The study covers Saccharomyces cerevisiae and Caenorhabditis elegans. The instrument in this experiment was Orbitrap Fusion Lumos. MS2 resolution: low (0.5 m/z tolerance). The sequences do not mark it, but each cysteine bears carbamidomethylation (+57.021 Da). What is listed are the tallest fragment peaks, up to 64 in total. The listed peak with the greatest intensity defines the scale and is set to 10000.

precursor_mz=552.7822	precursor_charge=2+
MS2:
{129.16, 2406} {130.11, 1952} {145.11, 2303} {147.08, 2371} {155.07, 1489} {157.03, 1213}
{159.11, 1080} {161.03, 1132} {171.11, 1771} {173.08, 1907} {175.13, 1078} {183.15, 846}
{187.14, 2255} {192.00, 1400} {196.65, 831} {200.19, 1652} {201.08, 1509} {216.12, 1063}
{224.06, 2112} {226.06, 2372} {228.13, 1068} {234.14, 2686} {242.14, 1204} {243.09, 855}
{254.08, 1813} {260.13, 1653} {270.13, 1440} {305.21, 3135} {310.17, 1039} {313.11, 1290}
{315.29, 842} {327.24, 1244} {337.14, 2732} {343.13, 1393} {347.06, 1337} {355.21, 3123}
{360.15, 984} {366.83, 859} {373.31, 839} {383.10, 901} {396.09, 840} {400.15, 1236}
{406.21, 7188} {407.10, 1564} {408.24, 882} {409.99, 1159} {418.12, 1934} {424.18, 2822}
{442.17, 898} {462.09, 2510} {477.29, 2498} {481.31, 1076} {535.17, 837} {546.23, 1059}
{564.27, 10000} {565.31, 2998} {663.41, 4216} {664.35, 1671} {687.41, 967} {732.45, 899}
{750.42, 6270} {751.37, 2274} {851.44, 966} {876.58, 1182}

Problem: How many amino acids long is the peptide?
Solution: The peptide has 12 residues.

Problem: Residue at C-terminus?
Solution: K, that is, lysine.

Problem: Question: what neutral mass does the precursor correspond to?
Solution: Computed: 1103.550 Da. Method: (m/z − 1.00728) × 2.

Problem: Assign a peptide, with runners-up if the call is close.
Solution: {"(pyro)-QAATSVSATASK": "firm, 99%"}

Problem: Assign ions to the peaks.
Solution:
y_6	564.27
y_4	406.21
y_8	750.42
y_7	663.41
y_3	305.21
b_4	355.21
y_6+i	565.31
b_5-H2O	424.18
b_4-H2O	337.14
y_2	234.14
y_5	477.29
a_3	226.06
y_1	147.08
y_8+i	751.37
b_3	254.08
y_7+i	664.35
y_4+i	407.10
a_2	155.07
a_4	327.24
y_2-H2O	216.12
y_9	851.44
b_5	442.17
b_2	183.15